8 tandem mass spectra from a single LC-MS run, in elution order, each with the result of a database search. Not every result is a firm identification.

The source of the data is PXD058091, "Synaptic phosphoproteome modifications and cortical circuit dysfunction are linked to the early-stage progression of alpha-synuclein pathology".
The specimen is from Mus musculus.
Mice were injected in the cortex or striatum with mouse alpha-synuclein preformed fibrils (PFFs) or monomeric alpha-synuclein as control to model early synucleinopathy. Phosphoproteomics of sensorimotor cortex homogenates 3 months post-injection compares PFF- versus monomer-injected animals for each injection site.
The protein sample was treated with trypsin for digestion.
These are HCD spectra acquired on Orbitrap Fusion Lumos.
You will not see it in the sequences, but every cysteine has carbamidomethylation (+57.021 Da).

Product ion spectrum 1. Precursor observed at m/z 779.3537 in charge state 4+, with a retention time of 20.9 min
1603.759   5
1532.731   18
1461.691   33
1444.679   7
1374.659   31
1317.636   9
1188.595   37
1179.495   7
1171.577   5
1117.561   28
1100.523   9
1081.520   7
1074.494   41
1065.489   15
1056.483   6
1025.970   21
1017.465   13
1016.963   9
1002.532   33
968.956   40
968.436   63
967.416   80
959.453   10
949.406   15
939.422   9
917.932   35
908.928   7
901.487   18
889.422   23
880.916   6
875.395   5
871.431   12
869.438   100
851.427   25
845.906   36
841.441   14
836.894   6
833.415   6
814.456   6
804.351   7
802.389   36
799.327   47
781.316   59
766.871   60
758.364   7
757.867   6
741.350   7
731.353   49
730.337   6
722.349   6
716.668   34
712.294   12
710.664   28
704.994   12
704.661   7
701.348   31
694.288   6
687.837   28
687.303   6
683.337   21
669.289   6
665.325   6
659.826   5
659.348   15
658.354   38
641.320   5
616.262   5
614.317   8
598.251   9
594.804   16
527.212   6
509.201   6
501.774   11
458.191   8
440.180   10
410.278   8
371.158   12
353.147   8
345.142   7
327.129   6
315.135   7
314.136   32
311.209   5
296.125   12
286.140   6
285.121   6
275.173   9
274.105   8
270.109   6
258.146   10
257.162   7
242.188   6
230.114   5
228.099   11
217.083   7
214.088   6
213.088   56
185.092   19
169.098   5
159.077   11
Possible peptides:
1. KLS(ph)SSESPAPDTGSSAASGEADTSRPGTQQK: 45%
2. KLSS(ph)SESPAPDTGSSAASGEADTSRPGTQQK: 40%
3. KLSSS(ph)ESPAPDTGSSAASGEADTSRPGTQQK: 15%
The fragments leave the site open.
Source protein: Kinesin-like protein KIF21A (Kif21a, Q9QXL2)
Peak labels for the first candidate: TG internal (159.08); PA internal (169.10); SP internal (185.09); PD internal (213.09); SE internal (217.08); TQ internal (230.11); b2 (242.19); y2-H2O (257.16); y2-NH3 (258.15); DTG internal (274.11); y2 (275.17); ESP-H2O internal (296.13); b3-H3PO4 (311.21); ESP internal (314.14); ASGE internal (345.14); PDTG internal (371.16); b8-NH3^2+ (440.18); PDTGS internal (458.19); y9^2+ (501.77); y11^2+ (594.80); b6-H3PO4 (614.32); y6-NH3 (641.32); y6 (658.35); b13^2+ (669.29); y13^2+ (687.84); b6-H2O (694.29); b7-H3PO4 (701.35); b6 (712.29); y22^3+ (716.67); y14-H2O^2+ (722.35); y14^2+ (731.35); y15-H2O^2+ (757.87); y15-NH3^2+ (758.36); y15^2+ (766.87); b7-H2O (781.32); b7 (799.33); y16^2+ (802.39); y7 (814.46); y17-H2O^2+ (836.89); y17^2+ (845.91); b9-H3PO4 (869.44); y18-NH3^2+ (880.92); y18^2+ (889.42); y8 (901.49); y19-H2O^2+ (908.93); y19^2+ (917.93); a9 (939.42); b9-H2O (949.41); y20-H2O^2+ (959.45); b9 (967.42); y9 (1002.53); y21-H2O^2+ (1016.96); y21-NH3^2+ (1017.47); y21^2+ (1025.97); y22-H2O^2+ (1065.49); y22^2+ (1074.49); b11-H3PO4 (1081.52); y10 (1117.56); y11-NH3 (1171.58); b11 (1179.50); y11 (1188.60); y12 (1317.64); y13 (1374.66); y14-NH3 (1444.68); y14 (1461.69); y15 (1532.73); y16 (1603.76)

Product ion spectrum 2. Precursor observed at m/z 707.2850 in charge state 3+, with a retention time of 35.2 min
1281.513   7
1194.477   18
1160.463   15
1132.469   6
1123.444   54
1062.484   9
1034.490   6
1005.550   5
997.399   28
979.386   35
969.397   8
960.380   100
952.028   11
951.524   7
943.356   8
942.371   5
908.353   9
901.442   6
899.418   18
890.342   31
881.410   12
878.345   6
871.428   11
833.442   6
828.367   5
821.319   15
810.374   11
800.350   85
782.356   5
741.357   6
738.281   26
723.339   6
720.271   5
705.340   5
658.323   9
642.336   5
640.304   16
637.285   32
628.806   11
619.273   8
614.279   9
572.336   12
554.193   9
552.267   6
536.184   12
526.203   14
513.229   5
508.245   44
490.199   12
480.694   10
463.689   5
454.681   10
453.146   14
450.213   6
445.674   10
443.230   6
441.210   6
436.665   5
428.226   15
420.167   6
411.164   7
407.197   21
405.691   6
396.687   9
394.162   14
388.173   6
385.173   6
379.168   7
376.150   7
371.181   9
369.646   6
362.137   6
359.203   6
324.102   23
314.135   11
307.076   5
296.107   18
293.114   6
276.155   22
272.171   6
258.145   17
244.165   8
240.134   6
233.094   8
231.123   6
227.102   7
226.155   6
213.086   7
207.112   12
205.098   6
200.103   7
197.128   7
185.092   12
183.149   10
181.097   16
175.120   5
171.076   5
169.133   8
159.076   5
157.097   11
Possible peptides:
1. TTRS(ph)PDTSAYCYETMEK: 90%
2. TT(ph)RSPDTSAYCYETMEK: 5%
The fragments leave the site open.
Source protein: Microtubule-associated protein 1B (Map1b, P14873)
Peak labels for the first candidate: SA internal (159.08); b2-H2O (185.09); PD internal (213.09); TM internal (233.09); y2-H2O (258.15); y2 (276.16); YE internal (293.11); YC-CO internal (296.11); PDT internal (314.14); YC internal (324.10); b3 (359.20); ETM internal (362.14); b6^2+ (369.65); b7-H3PO4^2+ (371.18); YET-H2O internal (376.15); YET internal (394.16); y3 (407.20); b7-H2O^2+ (411.16); b7^2+ (420.17); b4-H3PO4 (428.23); b9-H3PO4^2+ (450.21); CYE internal (453.15); b8-H2O^2+ (454.68); b8^2+ (463.69); y7^2+ (480.69); b9-H2O^2+ (490.20); y4 (508.25); b4 (526.20); RS(ph)PD internal (536.18); CYET internal (554.19); y5-H2O (619.27); y5 (637.29); b6-H3PO4 (640.30); b6-H2O (720.27); b6 (738.28); b7-H3PO4 (741.36); y6 (800.35); b7-H2O (821.32); b9-H3PO4 (899.42); b8-H2O (908.35); y7-H2O (942.37); y7-NH3 (943.36); y7 (960.38); a9 (969.40); b9-H2O (979.39); b9 (997.40); b10-H3PO4 (1062.48); y8 (1123.44); a10 (1132.47); b10 (1160.46); y9 (1194.48); y10 (1281.51)

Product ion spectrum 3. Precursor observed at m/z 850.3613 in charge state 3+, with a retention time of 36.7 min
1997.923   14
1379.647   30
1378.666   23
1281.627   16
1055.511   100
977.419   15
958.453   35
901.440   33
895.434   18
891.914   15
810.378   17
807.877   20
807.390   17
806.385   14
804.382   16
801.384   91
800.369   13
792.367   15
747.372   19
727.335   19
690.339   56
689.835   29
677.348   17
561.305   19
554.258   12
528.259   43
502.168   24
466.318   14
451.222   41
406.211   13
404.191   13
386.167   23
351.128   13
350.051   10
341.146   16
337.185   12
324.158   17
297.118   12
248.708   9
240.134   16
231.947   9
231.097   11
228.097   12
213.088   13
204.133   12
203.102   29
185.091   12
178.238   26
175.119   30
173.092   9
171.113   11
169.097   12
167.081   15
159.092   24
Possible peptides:
1. S(ph)SGTAPAPAS(ph)PSPPEPGPGGEAESVR: 20%
2. SS(ph)GTAPAPAS(ph)PSPPEPGPGGEAESVR: 15%
3. SSGT(ph)APAPAS(ph)PSPPEPGPGGEAESVR: 15%
4. S(ph)SGTAPAPASPS(ph)PPEPGPGGEAESVR: 10%
The fragments leave the site open.
Peak labels for the first candidate: PS-H2O internal (167.08); AP internal (169.10); TA internal (173.09); y1 (175.12); PS internal (185.09); APA internal (240.13); PPE internal (324.16); APAP internal (337.19); PGGE internal (341.15); b5-H3PO4 (386.17); y9^2+ (451.22); y11^2+ (528.26); b7-H3PO4 (554.26); y5 (561.31); y14^2+ (689.84); y6 (690.34); y7 (747.37); y8 (804.38); y9 (901.44); y10 (958.45); y11 (1055.51); y13 (1281.63); y14 (1378.67)

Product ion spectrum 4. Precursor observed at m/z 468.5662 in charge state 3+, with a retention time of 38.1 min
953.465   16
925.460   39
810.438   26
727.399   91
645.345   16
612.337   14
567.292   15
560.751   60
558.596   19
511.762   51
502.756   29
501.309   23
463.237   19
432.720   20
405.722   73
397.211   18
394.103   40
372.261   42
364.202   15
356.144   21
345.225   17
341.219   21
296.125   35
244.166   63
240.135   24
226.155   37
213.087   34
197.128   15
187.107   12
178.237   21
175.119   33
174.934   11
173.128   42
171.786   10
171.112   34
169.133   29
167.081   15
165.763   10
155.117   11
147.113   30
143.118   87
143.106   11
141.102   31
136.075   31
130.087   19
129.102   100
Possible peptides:
1. GLIPDT(ph)PEEKPK: 99%
Source protein: Serine racemase (Srr, Q9QZX7)
Peak labels: y1-H2O (129.10); y1-NH3 (130.09); a2 (143.12); y1 (147.11); b2 (171.11); PD internal (213.09); y2-H2O (226.16); y2 (244.17); PEE internal (356.14); y6^2+ (364.20); y3 (372.26); PDT(ph) internal (394.10); y7-H3PO4^2+ (405.72); y8-H3PO4^2+ (463.24); y4 (501.31); y9-H3PO4^2+ (511.76); y9^2+ (560.75); y5-H2O (612.34); y6 (727.40); y7-H3PO4 (810.44); y8-H3PO4 (925.46)

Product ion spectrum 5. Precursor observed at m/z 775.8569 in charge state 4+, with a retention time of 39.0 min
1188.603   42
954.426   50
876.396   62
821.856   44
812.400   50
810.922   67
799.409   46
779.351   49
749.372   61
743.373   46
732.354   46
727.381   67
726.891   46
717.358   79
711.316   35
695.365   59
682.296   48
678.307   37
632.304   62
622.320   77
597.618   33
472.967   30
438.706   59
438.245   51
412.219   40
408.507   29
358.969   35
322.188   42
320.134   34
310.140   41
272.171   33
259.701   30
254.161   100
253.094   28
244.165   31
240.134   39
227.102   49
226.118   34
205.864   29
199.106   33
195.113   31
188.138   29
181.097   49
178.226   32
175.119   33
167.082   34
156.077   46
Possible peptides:
1. RPTT(ph)PAPT(ph)PTTPPQPPDPSKPPPGPM(ox)QH: 40%
2. RPTTPAPT(ph)PTT(ph)PPQPPDPSKPPPGPM(ox)QH: 20%
3. RPT(ph)TPAPT(ph)PTTPPQPPDPSKPPPGPM(ox)QH: 10%
4. RPTT(ph)PAPTPTT(ph)PPQPPDPSKPPPGPM(ox)QH: 5%
The fragments leave the site open.
Peak labels for the first candidate: y1 (156.08); b2 (254.16); PPD internal (310.14); b4-H3PO4 (438.25); y8^2+ (438.71); PTTPPQ internal (622.32); PPQPPD internal (632.30); y6 (682.30); y14-CH4SO^2+ (717.36); y14^2+ (749.37); y7 (779.35); y8-CH4SO (812.40); y8 (876.40); y11 (1188.60)

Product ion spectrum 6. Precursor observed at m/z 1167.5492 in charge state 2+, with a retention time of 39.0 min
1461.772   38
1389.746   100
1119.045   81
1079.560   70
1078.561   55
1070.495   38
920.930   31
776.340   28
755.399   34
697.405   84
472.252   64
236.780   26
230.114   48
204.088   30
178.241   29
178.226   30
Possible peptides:
1. TQESCGIAPLTPSQS(ph)PKPEAR: 75%
2. TQESCGIAPLTPS(ph)QSPKPEAR: 15%
The fragments leave the site open.
Source protein: Heat shock 70 kDa protein 12B (Hspa12b, Q9CZJ2)
Peak labels for the first candidate: b2 (230.11); y4 (472.25); y6 (697.41); y10-H3PO4 (1078.56); y10-H3PO4 M+1 (1079.56); y13-H3PO4 (1389.75)

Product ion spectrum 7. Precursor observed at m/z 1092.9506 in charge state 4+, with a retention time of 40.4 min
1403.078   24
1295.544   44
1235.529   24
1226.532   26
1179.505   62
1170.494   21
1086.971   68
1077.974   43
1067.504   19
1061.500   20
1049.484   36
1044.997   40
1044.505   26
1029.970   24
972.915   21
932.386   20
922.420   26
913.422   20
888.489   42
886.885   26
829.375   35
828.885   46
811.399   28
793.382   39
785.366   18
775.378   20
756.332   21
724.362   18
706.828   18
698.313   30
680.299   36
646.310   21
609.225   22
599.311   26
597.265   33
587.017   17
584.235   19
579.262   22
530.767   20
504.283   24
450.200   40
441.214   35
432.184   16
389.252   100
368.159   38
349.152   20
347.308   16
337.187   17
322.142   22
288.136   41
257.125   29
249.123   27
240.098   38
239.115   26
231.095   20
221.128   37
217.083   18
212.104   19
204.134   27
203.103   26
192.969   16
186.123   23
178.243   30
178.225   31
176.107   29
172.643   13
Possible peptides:
1. FTGYQTIQQQSS(ph)SETEGEGGNTADAS(ph)SEEEGDRVEDGKGK: 5%
2. FTGYQTIQQQSS(ph)SETEGEGGNTADASS(ph)EEEGDRVEDGKGK: 5%
3. FTGYQTIQQQSSS(ph)ETEGEGGNTADAS(ph)SEEEGDRVEDGKGK: 5%
4. FTGYQTIQQQS(ph)SSETEGEGGNTADAS(ph)SEEEGDRVEDGKGK: 5%
The fragments leave the site open.
Peak labels for the first candidate: y2-H2O (186.12); y2 (204.13); a2 (221.13); b2 (249.12); b3-H2O (288.14); TGY internal (322.14); GYQ internal (349.15); y4 (389.25); TGYQ internal (450.20); y5 (504.28); y10^2+ (530.77); b5-H2O (579.26); b5 (597.27); b6-H2O (680.30); b6 (698.31); b7-H2O (793.38); b7 (811.40); y8 (888.49); b8-NH3 (922.42); b9 (1067.50)

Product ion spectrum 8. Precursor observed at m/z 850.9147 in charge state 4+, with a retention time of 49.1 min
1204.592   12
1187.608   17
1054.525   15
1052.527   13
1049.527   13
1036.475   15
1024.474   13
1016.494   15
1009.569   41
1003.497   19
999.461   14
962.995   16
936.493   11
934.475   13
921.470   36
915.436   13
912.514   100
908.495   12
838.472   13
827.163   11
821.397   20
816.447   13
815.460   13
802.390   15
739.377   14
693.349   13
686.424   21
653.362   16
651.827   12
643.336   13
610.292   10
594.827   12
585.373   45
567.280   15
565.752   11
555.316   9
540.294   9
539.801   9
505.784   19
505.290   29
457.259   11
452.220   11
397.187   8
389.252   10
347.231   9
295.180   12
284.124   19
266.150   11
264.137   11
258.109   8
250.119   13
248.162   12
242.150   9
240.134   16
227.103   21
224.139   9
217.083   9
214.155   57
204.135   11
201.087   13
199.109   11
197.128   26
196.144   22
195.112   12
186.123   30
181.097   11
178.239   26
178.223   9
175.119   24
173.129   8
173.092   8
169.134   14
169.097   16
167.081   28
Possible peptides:
1. VPS(ph)PKQDAIGKPPPSSTSAGNQS(ph)PPETPVLTR: 55%
2. VPSPKQDAIGKPPPSSTS(ph)AGNQS(ph)PPETPVLTR: 5%
3. VPS(ph)PKQDAIGKPPPSSTS(ph)AGNQSPPETPVLTR: 5%
The fragments leave the site open.
Peak labels for the first candidate: a2 (169.13); y1 (175.12); y3-H2O^2+ (186.12); b2 (197.13); AIG internal (242.15); b3-H3PO4 (266.15); y3 (389.25); y9^2+ (505.29); y10-H3PO4^2+ (539.80); PPPSST internal (567.28); y5 (585.37); PKQDAI internal (653.36); y6 (686.42); y7 (815.46); y8 (912.51); b9-NH3 (999.46); y9 (1009.57); b9 (1016.49)